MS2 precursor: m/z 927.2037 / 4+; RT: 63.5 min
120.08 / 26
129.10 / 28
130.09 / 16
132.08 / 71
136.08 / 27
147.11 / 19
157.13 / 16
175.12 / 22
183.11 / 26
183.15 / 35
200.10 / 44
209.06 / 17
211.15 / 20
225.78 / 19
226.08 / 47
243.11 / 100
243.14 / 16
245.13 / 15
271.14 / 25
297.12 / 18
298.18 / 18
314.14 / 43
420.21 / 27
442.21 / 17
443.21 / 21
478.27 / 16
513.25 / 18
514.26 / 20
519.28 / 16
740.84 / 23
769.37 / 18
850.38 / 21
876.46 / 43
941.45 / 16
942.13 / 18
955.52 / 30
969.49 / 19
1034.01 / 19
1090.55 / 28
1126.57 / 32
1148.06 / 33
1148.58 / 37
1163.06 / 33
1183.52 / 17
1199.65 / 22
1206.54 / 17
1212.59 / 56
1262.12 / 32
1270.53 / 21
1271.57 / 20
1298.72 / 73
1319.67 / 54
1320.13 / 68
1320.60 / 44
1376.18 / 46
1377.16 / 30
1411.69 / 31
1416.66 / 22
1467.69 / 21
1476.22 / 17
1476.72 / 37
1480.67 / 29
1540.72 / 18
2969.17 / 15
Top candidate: NQAQALEEALDVEDLEADKRPEDLMLSYVSGEK
P(correct): 99%
Not ruled out: nothing close
Modifications: none
Elemental formula: C157H253N41O60S
Precursor error: +3.5 ppm
Share of listed intensity explained: 52%
Bonds covered: 22 of 32
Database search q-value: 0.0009
Neutral mass: 3704.786 Da
Annotated peaks:
129.10 y1-H2O
130.09 y1-NH3
136.08 Y immonium
147.11 y1
200.10 internal QA
226.08 b2-NH3
243.11 b2
243.14 internal LE
271.14 internal AQA
297.12 b3-NH3
314.14 b3
420.21 y4
442.21 b4
443.21 internal ALEE
513.25 b5
519.28 y5
769.37 y7
876.46 y15²⁺
941.45 y25³⁺
942.13 b25³⁺
969.49 y17²⁺
1034.01 y18²⁺
1090.55 y19²⁺
1126.57 y10
1148.06 y20²⁺
1212.59 y21²⁺
1262.12 y22²⁺
1376.18 y24²⁺
1411.69 b13
1467.69 y13
1476.22 y26²⁺
1476.72 y26²⁺ isotope
1540.72 y27²⁺

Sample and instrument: Digestion: trypsin. Tandem mass spectra were obtained by HCD.